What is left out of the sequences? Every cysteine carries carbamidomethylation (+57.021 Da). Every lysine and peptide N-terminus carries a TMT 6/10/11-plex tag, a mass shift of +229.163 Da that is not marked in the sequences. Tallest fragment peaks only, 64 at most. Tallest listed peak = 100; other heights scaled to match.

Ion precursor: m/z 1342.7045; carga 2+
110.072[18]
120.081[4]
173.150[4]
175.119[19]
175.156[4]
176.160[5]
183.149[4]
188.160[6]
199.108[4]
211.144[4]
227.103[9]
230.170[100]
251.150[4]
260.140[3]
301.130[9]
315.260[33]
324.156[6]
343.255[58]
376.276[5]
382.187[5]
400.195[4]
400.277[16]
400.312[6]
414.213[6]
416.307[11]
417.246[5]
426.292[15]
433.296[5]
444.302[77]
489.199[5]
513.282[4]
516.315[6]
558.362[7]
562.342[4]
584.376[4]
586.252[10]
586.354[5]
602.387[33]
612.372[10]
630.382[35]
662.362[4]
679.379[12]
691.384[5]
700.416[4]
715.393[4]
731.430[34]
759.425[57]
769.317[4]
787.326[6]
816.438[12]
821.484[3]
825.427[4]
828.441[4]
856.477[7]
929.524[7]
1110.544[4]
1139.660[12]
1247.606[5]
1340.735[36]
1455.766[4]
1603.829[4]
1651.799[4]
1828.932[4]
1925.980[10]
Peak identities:
175.119: y1
417.246: y3
516.315: y4
679.379: y5
816.438: y6
929.524: y7
1139.660: y9
1340.735: y12
1455.766: y13
1828.932: y16
1925.980: y17
343.255: b1
444.302: b2
630.382: b3
759.425: b4
856.477: b5
426.292: b2-H2O
612.372: b3-H2O
315.260: a1
416.307: a2
602.387: a3
731.430: a4
183.149: internal-PI-CO
199.108: internal-EP-CO
211.144: internal-PI
227.103: internal-EP
251.150: internal-LH
301.130: internal-HY
324.156: internal-EPP
400.195: internal-HYV
414.213: internal-LHY
489.199: internal-PEFD
513.282: internal-LHYV
586.252: internal-PPEFD
110.072: H immonium
120.081: F immonium
230.170: intact tag
Hits: {"LTWEPPEFDGGSPILHYVLER": "99%"}
Mods: only the fixed ones
Formula: C123[13C]4H187N28[15N]O35
Theoretical neutral mass: 2683.3849 Da
Error: +3.6 ppm
Matched intensity: 84%
Bonds covered: 14 of 20
Organism: Mus musculus

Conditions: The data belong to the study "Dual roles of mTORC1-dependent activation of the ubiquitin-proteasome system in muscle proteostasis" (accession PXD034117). Sample species: Mus musculus. Recorded for this sample: material: skeletal muscle. Proteins were cut into peptides with trypsin. Source instrument: Q Exactive HF.